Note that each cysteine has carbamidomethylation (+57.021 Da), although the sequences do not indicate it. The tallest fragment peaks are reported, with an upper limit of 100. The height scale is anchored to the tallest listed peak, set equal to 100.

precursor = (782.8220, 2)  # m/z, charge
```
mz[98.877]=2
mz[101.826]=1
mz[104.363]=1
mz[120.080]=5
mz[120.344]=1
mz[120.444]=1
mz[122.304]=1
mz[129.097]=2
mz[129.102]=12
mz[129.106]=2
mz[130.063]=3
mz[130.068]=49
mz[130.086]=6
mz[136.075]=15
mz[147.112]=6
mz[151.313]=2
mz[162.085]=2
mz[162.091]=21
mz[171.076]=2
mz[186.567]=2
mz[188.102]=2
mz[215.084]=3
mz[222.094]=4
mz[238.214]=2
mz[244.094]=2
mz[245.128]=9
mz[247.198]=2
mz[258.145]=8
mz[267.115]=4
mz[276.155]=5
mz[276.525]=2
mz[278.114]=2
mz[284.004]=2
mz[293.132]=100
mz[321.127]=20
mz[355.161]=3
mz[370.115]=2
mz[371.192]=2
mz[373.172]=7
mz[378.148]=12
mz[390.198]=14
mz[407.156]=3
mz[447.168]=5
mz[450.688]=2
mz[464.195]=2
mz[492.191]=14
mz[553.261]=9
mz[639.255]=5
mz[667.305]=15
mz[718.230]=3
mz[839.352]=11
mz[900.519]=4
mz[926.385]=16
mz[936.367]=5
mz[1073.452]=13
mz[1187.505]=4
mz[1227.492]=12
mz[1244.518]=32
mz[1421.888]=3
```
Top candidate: (+26.02)-YMGNFSGDNYNEK
Match probability: 85%
Calculated monoisotopic mass: 1563.6300 Da
Bonds covered: 10 of 12
Order taken from the database: Y1-M2, G7-D8
What each peak is: immonium F at 120.080, y1-H2O+ at 129.102, y1-NH3+ at 130.086, immonium Y at 136.075, y1+ at 147.112, a1+ at 162.091, internal-NE at 244.094, y2-H2O+ at 258.145, y2+ at 276.155, internal-NY at 278.114, a2+ at 293.132, b2+ at 321.127, y3-NH3+ at 373.172, b3+ at 378.148, y3+ at 390.198, internal-YNE at 407.156, a4+ at 464.195, b4+ at 492.191, y4+ at 553.261, b5+ at 639.255, y5+ at 667.305, y7+ at 839.352, y8+ at 926.385, y9+ at 1073.452, y10+ at 1187.505, y11-NH3+ at 1227.492, y11+ at 1244.518

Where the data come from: The specimen is from Prevotella intermedia ATCC 25611 = DSM 20706. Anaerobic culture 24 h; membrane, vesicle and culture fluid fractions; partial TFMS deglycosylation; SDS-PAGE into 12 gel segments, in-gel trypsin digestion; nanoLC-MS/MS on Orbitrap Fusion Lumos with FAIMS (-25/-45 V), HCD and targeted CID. The sample: strain: ATCC 25611; medium: brain-heart infusion and tryptic soy broth with hemin, vitamin K and cysteine; time: 24 h growth. The protease here was trypsin. The instrument used was Orbitrap Fusion Lumos.